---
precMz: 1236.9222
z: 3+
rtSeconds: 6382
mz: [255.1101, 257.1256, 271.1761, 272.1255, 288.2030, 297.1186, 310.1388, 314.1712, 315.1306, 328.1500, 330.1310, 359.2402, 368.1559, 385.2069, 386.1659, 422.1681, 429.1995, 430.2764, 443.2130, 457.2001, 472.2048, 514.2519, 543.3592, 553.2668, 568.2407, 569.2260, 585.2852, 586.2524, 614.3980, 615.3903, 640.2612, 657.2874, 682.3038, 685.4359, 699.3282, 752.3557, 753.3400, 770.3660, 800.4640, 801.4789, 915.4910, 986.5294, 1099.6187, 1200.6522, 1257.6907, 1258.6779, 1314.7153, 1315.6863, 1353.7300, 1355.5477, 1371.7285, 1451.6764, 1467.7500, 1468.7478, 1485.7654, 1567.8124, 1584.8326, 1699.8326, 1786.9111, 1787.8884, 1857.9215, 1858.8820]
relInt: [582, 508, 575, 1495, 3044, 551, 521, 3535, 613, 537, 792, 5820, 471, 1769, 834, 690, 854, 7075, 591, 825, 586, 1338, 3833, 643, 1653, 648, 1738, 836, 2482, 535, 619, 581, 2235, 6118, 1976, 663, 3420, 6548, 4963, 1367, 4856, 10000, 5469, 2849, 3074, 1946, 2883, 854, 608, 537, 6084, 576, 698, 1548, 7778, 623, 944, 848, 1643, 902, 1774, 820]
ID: ALEAEANAPTETSSASSSFASDVNGGGTLADDAALAALR
Confidence: 0.99
Elemental formula: C153H246N44O63
Calculated monoisotopic mass: 3707.7398 Da
Matched intensity: 88%
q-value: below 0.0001
Residues the ladder does not order: A1-E3, P9-F19, L38-R39
Interpreted peaks: 288.20 = y2, 359.24 = y3, 430.28 = y4, 543.36 = y5, 614.40 = y6, 685.44 = y7, 800.46 = y8, 915.49 = y9, 986.53 = y10, 1099.62 = y11, 1200.65 = y12, 1257.69 = y13, 1314.72 = y14, 1371.73 = y15, 1485.77 = y16, 1584.83 = y17, 1699.83 = y18, 1786.91 = y19, 1857.92 = y20, 314.17 = b3, 385.21 = b4, 514.25 = b5, 585.29 = b6, 699.33 = b7, 770.37 = b8, 271.18 = y2-NH3, 1353.73 = y15-H2O, 1467.75 = y16-H2O, 1468.75 = y16-NH3, 1567.81 = y17-NH3, 682.30 = b7-NH3, 752.36 = b8-H2O, 753.34 = b8-NH3, 257.13 = ANA internal, 272.13 = AEA internal, 297.12 = EAN-H2O internal, 310.14 = PTE-H2O internal, 315.13 = EAN internal, 328.15 = PTE internal, 330.13 = EAE internal, 386.17 = AEAN internal, 429.20 = PTET internal, 443.21 = LEAE internal

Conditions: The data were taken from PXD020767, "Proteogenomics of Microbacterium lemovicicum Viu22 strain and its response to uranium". Derived from Microbacterium sp. LEw-1055. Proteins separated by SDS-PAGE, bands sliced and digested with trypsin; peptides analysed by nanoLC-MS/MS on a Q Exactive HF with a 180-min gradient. Experimental condition: strain: Viu22. The sample was digested using trypsin. Mass spectrometer: Q Exactive HF.